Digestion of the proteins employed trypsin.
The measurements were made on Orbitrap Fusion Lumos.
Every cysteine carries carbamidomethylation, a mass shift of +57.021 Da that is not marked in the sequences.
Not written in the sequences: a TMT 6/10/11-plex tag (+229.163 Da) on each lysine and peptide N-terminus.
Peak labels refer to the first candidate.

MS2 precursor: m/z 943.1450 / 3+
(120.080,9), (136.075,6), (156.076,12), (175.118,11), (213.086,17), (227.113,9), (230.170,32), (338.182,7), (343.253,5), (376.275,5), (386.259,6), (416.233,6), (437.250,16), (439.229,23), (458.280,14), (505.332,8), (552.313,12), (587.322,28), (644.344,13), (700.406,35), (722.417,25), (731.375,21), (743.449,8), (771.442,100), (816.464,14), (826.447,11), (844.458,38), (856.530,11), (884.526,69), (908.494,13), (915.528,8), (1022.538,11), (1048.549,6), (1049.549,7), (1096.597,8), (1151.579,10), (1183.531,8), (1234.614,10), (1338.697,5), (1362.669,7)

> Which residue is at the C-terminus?
The residue is arginine (R).

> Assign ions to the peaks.
175.118 is y1; 338.182 is y2; 439.229 is y3; 552.313 is y4; 722.417 is y6; 908.494 is y7; 1022.538 is y8; 1151.579 is y9; 343.253 is b1; 458.280 is b2; 587.322 is b3; 700.406 is b4; 771.442 is b5; 884.526 is b6; 1096.597 is b8; 1234.614 is y10-CH4SO; 1362.669 is y12-CH4SO; 743.449 is a5; 856.530 is a6; 213.086 is internal PD; 120.080 is imm F; 136.075 is imm Y; 230.170 is cleaved tag

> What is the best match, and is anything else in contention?
LDEIAIPDFGTGAM(+15.99)ENWGLITYR (high)

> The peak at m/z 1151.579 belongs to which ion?
m/z 1151.579 is identified as y9, representing the last 9 residues (ENWGLITYR), charge 1+.